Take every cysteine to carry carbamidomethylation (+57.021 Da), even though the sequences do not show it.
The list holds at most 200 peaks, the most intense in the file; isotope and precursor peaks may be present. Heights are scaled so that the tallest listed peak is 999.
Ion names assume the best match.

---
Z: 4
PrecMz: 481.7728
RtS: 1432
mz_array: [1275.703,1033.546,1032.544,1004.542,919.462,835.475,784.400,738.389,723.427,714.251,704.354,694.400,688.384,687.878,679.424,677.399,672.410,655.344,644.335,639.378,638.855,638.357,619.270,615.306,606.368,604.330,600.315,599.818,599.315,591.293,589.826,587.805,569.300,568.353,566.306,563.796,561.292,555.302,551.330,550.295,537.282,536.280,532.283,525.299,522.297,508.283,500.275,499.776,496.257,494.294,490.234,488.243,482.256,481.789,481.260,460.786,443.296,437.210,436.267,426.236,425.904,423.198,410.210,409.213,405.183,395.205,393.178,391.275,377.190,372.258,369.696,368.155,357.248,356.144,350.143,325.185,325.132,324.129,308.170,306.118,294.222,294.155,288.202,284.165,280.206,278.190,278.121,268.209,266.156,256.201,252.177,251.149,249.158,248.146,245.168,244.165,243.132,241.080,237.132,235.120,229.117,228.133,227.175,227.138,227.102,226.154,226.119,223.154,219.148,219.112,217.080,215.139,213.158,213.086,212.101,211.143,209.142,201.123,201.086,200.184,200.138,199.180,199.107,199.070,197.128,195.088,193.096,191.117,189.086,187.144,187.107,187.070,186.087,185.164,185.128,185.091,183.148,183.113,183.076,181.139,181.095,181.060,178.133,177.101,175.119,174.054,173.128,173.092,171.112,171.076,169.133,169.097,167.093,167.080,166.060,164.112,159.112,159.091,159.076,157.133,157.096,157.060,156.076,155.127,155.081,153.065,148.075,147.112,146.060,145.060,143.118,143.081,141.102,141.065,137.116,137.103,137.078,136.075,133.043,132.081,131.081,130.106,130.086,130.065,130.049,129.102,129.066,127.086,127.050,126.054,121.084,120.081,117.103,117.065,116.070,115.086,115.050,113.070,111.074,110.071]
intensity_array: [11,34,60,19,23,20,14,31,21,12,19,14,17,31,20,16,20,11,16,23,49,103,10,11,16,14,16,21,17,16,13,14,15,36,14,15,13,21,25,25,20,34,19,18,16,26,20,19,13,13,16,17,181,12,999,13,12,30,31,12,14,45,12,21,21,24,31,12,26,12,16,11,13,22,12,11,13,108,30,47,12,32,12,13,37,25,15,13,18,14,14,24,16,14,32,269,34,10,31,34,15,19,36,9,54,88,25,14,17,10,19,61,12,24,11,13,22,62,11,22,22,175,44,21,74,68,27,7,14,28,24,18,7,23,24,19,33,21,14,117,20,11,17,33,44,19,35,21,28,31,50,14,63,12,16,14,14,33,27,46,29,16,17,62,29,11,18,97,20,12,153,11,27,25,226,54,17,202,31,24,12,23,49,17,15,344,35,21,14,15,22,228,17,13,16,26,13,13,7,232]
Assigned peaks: immonium H 110.071 | immonium H M+1 111.074 | y1-H2O 129.102 | y1-NH3 130.086 | y1 147.112 | a2 199.180 | a2 M+1 200.184 | y2-H2O 226.154 | y2-NH3 227.138 | b2 227.175 | y2 244.165 | y2 M+1 245.168 | int(GHV) 294.155 | int(EGH-H2O) 306.118 | int(GHL) 308.170 | int(EGH) 324.129 | int(EGH) M+1 325.132 | b6^2 325.185 | int(PEE) 356.144 | y3 357.248 | int(EGHV) 423.198 | y12^3 425.904 | y12^3 M+1 426.236 | int(LKGH) 436.267 | int(LEGH) 437.210 | y9^2 460.786 | b5-H2O 532.283 | b5 550.295 | y5 551.330 | y11^2 589.826 | y17^3 604.330 | y12^2 638.357 | y12^2 M+1 638.855 | y6 679.424 | y12 1275.703
Candidate sequences:
1. LLEGHVPEEAGLKGHLPK, 0.90
Modifications: none
Chemical formula: C87H142N24O25
Theoretical neutral mass: 1923.0578 Da
Observed mass: 1923.062 Da
Order not shown by the fragments: E3-H5, A10-L12, G14-H15

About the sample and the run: The material is from Homo sapiens. Primary human proximal tubular epithelial cells treated with hormones; lysates mixed with heavy SILAC spike-in standard, digested, fractionated (about 9 fractions per sample), analysed by LC-MS/MS on a Q Exactive. The sample: material: primary proximal tubular epithelial cells; method: SILAC spike-in (heavy reference), Q Exactive. Fragmentation | HCD.